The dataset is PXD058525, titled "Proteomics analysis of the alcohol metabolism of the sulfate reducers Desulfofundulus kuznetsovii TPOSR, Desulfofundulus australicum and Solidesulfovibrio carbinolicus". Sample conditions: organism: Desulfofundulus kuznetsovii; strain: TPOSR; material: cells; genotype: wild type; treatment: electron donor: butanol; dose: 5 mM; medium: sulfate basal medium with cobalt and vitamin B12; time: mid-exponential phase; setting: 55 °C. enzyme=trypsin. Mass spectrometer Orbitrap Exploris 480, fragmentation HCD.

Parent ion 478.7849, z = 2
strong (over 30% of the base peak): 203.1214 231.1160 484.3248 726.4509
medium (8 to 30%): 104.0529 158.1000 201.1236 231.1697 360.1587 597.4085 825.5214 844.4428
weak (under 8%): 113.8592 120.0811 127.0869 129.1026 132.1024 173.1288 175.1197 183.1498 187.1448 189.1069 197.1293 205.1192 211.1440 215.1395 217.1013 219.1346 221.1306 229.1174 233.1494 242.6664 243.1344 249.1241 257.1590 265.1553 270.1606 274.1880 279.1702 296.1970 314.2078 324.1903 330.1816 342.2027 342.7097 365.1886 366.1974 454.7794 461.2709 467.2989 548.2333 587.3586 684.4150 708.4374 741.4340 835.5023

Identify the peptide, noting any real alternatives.
MVELPIVR
Certainty: 99%
Could also be: none in contention

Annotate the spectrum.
{"104.0529": "imm(M)", "175.1197": "y1", "183.1498": "internal LP-CO", "201.1236": "internal VE-CO", "203.1214": "a2", "211.1440": "internal LP", "215.1395": "internal EL-CO", "229.1174": "internal VE", "231.1160": "b2", "242.6664": "y4^2+", "243.1344": "internal EL", "257.1590": "y2-NH3", "274.1880": "y2", "324.1903": "internal VEL-H2O", "342.2027": "internal VEL", "360.1587": "b3", "467.2989": "y4-NH3", "484.3248": "y4", "597.4085": "y5", "708.4374": "y6-H2O", "726.4509": "y6", "825.5214": "y7"}

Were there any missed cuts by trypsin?
No, none.

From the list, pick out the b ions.
b2 and b3.

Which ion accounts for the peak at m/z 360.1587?
That's b3 at m/z 360.1587, in other words the first 3 residues (MVE), charge 1+.